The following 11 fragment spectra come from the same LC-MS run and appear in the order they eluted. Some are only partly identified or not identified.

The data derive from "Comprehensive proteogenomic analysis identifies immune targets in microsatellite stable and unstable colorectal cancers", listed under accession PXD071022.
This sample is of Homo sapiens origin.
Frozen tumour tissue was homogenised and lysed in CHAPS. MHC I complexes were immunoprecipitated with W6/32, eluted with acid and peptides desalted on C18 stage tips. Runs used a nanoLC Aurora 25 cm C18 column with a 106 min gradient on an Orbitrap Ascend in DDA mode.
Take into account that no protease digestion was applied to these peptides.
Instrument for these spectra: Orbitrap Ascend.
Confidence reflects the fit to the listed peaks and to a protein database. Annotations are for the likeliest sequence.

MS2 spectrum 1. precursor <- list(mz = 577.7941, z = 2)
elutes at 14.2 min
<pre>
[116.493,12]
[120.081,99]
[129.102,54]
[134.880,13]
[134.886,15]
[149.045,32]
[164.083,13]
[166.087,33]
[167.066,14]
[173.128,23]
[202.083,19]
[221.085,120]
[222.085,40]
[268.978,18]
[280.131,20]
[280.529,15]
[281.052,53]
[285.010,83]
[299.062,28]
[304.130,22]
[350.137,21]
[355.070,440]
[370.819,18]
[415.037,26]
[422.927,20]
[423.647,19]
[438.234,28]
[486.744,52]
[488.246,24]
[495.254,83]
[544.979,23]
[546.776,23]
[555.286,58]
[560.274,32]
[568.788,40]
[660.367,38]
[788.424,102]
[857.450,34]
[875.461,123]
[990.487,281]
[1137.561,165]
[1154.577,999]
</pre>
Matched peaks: 166.087 is y1 +F | 280.131 is y2 +N | 660.367 is b6 | 788.424 is b8 +GA | 875.461 is b9 +S | 438.234 is b9 2+ | 495.254 is b10 2+ +N | 350.137 is y3-NH3 | 857.450 is b9-H2O | 486.744 is b10-NH3 2+ | 568.788 is prec-H2O 2+ | 1154.577 is prec | 120.081 is imm. F
Candidate peptides:
#1 KTKSSQGASNF [90%]
Elemental formula: C48H79N15O18; Error: +0.8 ppm; Matched intensity: 50%; Backbone bonds with an ion: 4 of 10; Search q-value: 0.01; Protein's organism: Homo sapiens

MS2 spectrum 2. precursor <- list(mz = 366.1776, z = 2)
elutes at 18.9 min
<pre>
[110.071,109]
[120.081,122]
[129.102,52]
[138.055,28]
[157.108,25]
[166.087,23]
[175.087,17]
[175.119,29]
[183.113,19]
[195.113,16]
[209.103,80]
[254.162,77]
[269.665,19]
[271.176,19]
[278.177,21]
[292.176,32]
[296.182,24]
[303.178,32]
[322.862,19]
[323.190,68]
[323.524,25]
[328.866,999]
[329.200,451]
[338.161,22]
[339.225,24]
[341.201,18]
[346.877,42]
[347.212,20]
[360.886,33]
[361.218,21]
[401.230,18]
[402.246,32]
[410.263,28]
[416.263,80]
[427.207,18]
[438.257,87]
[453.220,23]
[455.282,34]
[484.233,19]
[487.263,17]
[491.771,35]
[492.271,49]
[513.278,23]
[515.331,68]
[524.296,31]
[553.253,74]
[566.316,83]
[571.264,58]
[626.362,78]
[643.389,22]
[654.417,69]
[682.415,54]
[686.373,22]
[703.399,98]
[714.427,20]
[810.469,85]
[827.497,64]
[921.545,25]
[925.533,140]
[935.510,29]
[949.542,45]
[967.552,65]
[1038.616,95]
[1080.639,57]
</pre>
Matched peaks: 209.103 is b2 +HA | 427.207 is b4 +FA | 484.233 is b5 +G | 571.264 is b6 +S | 338.161 is b3-H2O | 553.253 is b6-H2O | 110.071 is imm. H | 120.081 is imm. F
Candidate peptides:
#1 HAFAGSAA [90%]
Elemental formula: C32H46N10O10; Error: +1.1 ppm; Matched intensity: 12%; Backbone bonds with an ion: 4 of 7; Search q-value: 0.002; Protein's organism: Homo sapiens

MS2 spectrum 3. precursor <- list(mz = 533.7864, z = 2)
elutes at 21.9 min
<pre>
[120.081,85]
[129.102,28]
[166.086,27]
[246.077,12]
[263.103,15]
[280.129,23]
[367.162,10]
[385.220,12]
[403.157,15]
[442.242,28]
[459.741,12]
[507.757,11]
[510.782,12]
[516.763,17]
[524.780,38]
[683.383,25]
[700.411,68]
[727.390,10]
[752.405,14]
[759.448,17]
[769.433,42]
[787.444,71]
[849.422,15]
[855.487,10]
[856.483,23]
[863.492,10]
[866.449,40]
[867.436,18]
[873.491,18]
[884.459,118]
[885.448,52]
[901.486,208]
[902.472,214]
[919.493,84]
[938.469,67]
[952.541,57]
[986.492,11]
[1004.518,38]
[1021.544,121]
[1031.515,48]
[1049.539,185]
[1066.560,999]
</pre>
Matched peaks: 166.086 is y1 +F | 280.129 is y2 +N | 367.162 is y3 +S | 938.469 is y8 | 700.411 is b6 | 787.444 is b7 +S | 901.486 is b8 +N | 263.103 is y2-NH3 | 683.383 is b6-NH3 | 769.433 is b7-H2O | 385.220 is b7-H2O 2+ | 884.459 is b8-NH3 | 442.242 is b8-H2O 2+ | 759.448 is a7 | 873.491 is a8 | 524.780 is prec-H2O 2+ | 1066.560 is prec | 120.081 is imm. F
Candidate peptides:
#1 KSRVTQSNF [99%]
Elemental formula: C45H75N15O15; Error: +1.4 ppm; Matched intensity: 64%; Backbone bonds with an ion: 4 of 8; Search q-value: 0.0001; Protein's organism: Homo sapiens

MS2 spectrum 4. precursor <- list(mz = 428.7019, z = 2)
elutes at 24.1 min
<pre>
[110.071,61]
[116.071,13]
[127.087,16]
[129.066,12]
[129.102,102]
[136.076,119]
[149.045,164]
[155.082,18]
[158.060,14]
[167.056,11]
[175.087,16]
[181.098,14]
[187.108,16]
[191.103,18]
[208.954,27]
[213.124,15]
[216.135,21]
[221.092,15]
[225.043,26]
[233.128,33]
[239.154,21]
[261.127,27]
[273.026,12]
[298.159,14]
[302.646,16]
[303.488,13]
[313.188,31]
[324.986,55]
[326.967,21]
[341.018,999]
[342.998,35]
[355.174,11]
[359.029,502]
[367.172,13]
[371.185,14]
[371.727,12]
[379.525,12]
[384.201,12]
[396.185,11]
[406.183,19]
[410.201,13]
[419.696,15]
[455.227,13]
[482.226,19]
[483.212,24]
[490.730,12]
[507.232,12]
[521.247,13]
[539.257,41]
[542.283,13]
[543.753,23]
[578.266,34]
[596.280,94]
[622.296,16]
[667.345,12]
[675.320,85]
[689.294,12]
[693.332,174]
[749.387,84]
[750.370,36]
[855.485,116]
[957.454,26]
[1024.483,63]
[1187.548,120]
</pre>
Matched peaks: 191.103 is y2 +TA | 539.257 is y6 | 596.280 is y7 +G | 693.332 is y8 +P | 261.127 is b2 +YP | 367.172 is y4-H2O | 521.247 is y6-H2O | 578.266 is y7-H2O | 675.320 is y8-H2O | 233.128 is a2 | 419.696 is prec-H2O 2+ | 110.071 is imm. H | 136.076 is imm. Y
Candidate peptides:
#1 YPGPGGHTA [99%]
Elemental formula: C38H53N11O12; Error: +2.0 ppm; Matched intensity: 20%; Backbone bonds with an ion: 4 of 8; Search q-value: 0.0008; Protein's organism: Homo sapiens

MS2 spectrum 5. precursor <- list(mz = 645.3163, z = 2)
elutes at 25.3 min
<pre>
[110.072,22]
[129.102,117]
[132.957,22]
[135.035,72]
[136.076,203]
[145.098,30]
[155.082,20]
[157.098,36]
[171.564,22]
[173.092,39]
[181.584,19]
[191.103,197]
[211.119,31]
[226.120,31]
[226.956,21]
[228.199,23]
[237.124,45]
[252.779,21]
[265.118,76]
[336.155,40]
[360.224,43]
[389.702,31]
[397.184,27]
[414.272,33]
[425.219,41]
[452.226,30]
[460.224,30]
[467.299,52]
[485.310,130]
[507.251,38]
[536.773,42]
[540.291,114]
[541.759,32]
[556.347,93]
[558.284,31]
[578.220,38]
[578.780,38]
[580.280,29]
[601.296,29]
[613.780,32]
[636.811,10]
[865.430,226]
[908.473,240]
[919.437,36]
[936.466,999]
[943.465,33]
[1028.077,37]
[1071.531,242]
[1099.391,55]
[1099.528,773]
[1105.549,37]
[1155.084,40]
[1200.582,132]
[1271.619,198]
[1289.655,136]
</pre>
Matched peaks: 191.103 is y2 +TA | 1105.549 is y10 | 540.291 is b5 | 865.430 is b8 +PNN | 936.466 is b9 +A | 1099.528 is b10 +Y | 1200.582 is b11 +T | 173.092 is y2-H2O | 336.155 is y3-H2O | 919.437 is b9-NH3 | 460.224 is b9-NH3 2+ | 541.759 is b10-NH3 2+ | 157.098 is a2 | 908.473 is a9 | 1071.531 is a10 | 636.811 is prec-NH3 2+ | 226.120 is int PQ | 237.124 is int YT-CO | 265.118 is int YT | 397.184 is int PNNA | 136.076 is imm. Y
Candidate peptides:
#1 SPQARPNNAYTA [99%]
Elemental formula: C54H84N18O19; Error: +1.6 ppm; Matched intensity: 68%; Backbone bonds with an ion: 6 of 11; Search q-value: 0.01; Protein's organism: Homo sapiens

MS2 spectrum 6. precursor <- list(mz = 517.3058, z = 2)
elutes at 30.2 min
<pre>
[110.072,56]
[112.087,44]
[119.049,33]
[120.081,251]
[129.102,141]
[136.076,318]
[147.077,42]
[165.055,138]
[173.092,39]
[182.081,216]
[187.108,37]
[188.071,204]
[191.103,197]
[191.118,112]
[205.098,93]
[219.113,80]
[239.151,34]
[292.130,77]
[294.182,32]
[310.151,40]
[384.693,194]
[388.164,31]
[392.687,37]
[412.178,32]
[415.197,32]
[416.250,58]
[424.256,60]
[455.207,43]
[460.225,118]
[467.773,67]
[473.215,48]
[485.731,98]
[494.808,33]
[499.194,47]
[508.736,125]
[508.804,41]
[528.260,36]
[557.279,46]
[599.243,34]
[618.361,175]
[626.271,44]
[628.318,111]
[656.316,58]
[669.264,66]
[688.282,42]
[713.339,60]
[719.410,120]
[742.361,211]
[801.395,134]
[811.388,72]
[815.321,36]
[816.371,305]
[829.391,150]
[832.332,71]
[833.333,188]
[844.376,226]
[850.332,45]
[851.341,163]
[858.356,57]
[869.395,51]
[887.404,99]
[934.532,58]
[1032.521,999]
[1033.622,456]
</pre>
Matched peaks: 294.182 is y2 +KF | 618.361 is y5 +PVQ | 719.410 is y6 +T | 424.256 is y7 2+ +K | 934.532 is y8 +S | 467.773 is y8 2+ | 187.108 is b2 +VS | 416.250 is b4 +KT | 120.081 is imm. F
Candidate peptides:
#1 VSKTPVQKF [90%]
Elemental formula: C48H80N12O13; Error: +0.3 ppm; Matched intensity: 12%; Backbone bonds with an ion: 5 of 8; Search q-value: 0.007; Protein's organism: Homo sapiens

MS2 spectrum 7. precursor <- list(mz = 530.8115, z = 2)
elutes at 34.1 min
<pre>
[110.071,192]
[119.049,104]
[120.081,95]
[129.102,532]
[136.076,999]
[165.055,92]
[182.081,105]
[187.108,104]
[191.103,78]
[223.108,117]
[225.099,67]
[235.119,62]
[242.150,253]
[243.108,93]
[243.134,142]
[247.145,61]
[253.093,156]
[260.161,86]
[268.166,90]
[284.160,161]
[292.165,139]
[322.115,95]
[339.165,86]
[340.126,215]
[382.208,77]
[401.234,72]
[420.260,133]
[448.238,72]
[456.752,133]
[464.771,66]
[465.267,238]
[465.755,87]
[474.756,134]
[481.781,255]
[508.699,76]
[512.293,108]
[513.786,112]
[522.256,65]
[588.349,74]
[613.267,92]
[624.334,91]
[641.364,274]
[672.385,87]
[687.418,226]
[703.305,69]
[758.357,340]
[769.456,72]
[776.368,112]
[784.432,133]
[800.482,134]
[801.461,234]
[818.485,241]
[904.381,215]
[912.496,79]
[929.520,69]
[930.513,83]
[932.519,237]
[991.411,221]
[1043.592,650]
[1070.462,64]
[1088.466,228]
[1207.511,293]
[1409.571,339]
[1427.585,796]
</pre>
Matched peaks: 260.161 is y2 +QI | 641.364 is y6 | 769.456 is y7 +K | 932.519 is y8 +Y | 292.165 is b2 +KY | 420.260 is b3 +K | 588.349 is b5 +PA | 687.418 is b6 +V | 801.461 is b7 +N | 401.234 is b7 2+ | 929.520 is b8 +Q | 465.267 is b8 2+ | 242.150 is y2-H2O | 243.134 is y2-NH3 | 624.334 is y6-NH3 | 784.432 is b7-NH3 | 912.496 is b8-NH3 | 456.752 is b8-NH3 2+ | 268.166 is int PAV | 382.208 is int PAVN | 136.076 is imm. Y
Candidate peptides:
#1 KYKPAVNQI [99%]
Elemental formula: C49H81N13O13; Error: +0.7 ppm; Matched intensity: 34%; Backbone bonds with an ion: 7 of 8; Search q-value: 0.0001; Protein's organism: Homo sapiens

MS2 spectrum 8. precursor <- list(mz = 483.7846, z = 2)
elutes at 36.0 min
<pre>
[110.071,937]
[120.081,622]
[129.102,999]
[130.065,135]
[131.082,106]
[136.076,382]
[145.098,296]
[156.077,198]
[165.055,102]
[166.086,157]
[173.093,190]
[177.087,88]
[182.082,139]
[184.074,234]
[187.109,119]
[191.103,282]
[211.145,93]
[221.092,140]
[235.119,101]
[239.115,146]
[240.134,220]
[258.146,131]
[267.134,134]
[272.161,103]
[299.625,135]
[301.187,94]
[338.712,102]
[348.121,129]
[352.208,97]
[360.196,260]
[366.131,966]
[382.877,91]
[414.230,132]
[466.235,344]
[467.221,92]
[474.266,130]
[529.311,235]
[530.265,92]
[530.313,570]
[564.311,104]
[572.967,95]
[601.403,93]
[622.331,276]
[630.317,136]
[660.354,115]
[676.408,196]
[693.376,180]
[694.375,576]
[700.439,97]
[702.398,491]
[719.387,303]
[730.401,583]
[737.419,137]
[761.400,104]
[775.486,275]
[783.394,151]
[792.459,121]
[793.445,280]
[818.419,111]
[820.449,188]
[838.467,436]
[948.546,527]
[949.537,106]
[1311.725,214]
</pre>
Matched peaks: 166.086 is y1 +F | 267.134 is y2 +T | 737.419 is y7 | 838.467 is y8 +T | 301.187 is b3 +KTA | 700.439 is b7 | 820.449 is y8-H2O | 120.081 is imm. F
Candidate peptides:
#1 KTAKLASTF [90%]
Elemental formula: C44H75N11O13; Error: +0.1 ppm; Matched intensity: 12%; Backbone bonds with an ion: 5 of 8; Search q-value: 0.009; Protein's organism: Homo sapiens

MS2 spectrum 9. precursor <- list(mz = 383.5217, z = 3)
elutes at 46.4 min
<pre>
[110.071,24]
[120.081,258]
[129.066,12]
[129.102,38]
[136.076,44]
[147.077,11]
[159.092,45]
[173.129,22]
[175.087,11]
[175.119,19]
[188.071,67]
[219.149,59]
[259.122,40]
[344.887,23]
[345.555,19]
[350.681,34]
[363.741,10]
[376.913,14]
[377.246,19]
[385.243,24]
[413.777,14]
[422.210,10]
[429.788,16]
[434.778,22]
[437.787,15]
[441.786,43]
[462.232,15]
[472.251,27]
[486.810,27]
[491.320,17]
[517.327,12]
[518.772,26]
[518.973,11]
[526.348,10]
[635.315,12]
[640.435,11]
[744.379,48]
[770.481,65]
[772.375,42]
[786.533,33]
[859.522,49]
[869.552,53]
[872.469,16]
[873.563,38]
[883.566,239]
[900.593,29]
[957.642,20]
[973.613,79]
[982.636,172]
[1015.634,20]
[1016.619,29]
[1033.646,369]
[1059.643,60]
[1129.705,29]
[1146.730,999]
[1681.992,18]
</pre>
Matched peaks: 472.251 is b4 | 635.315 is b5 +Y | 772.375 is b6 +H | 422.210 is b7 2+ +A | 173.129 is a2 | 744.379 is a6 | 110.071 is imm. H | 136.076 is imm. Y | 159.092 is imm. W
Candidate peptides:
#1 TVRDYHATW [90%]
Elemental formula: C52H73N15O15; Error: +1.9 ppm; Matched intensity: 8%; Backbone bonds with an ion: 4 of 8; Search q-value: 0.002; Protein's organism: Homo sapiens

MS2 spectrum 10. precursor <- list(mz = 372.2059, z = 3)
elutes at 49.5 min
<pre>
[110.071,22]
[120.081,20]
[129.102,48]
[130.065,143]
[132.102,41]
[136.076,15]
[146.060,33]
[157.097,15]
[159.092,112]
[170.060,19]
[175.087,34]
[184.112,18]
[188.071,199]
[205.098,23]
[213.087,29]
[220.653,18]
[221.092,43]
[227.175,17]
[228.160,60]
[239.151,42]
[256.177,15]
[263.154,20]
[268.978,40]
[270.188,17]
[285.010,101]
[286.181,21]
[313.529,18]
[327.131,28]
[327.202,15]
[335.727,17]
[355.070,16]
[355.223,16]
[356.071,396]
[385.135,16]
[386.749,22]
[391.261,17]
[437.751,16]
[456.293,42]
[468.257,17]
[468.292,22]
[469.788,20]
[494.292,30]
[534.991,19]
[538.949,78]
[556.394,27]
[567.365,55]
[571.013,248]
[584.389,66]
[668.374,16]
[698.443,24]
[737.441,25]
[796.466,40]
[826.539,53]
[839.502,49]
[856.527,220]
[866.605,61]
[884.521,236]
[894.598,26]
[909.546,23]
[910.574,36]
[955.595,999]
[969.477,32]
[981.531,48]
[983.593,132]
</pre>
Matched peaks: 205.098 is y1 +W | 584.389 is b5 | 796.466 is b7 +PD | 969.477 is y8-NH3 | 468.292 is b4-NH3 | 567.365 is b5-NH3 | 556.394 is a5 | 159.092 is imm. W
Candidate peptides:
#1 KTRVVPDNW [90%]
Elemental formula: C50H79N15O14; Error: +2.5 ppm; Matched intensity: 9%; Backbone bonds with an ion: 3 of 8; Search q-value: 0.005; Protein's organism: Homo sapiens

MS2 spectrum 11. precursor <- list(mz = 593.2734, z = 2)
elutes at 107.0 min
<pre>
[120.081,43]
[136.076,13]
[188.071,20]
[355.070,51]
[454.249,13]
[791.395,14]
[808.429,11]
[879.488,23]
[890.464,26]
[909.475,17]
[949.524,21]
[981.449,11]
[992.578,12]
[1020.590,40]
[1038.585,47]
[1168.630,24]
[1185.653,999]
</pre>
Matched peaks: 981.449 is b8 | 120.081 is imm. F | 136.076 is imm. Y
Candidate peptides:
#1 VASEHFYFW [60%]